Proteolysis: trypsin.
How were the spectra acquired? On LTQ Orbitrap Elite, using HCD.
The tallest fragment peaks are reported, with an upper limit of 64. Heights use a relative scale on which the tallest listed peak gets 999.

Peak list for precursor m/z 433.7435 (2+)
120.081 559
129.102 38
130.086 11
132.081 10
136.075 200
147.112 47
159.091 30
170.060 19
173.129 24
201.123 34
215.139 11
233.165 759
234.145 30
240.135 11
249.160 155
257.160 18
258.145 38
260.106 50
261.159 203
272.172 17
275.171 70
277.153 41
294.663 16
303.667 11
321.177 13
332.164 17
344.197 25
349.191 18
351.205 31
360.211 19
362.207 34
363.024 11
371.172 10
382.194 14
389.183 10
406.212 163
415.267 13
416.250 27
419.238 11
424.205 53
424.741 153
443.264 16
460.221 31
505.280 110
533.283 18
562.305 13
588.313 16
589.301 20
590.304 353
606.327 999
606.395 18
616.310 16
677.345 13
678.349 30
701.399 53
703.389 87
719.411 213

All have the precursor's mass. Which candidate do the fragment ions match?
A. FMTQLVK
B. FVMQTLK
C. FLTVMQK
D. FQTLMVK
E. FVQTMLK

C. Matching b and y ions: 3 for A, 3 for B, 10 for C, 3 for D and 3 for E.

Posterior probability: 0.99
Fragment matches: immonium F = 120.081, y1-H2O+ = 129.102, y1-NH3+ = 130.086, y1+ = 147.112, int(TV-CO) = 173.129, int(TV) = 201.123, int(LT) = 215.139, a2+ = 233.165, y2-H2O+ = 257.160, y2-NH3+ = 258.145, int(MQ) = 260.106, b2+ = 261.159, y2+ = 275.171, y5-H2O++ = 294.663, y5++ = 303.667, int(TVM) = 332.164, b3-H2O+ = 344.197, y6-H2O++ = 351.205, y6++ = 360.211, b3+ = 362.207, y3-NH3+ = 389.183, y3+ = 406.212, prec-H2O++ = 424.741, b4-H2O+ = 443.264, int(TVMQ) = 460.221, y4+ = 505.280, y5-H2O+ = 588.313, y5-NH3+ = 589.301, y5+ = 606.327, y6-H2O+ = 701.399, y6+ = 719.411
Probable second peptide in the scan: YLGNFPR (2+), giving y2+ = 272.172, b2+ = 277.153, y3+ = 419.238, y4+ = 533.283, y5+ = 590.304, y6+ = 703.389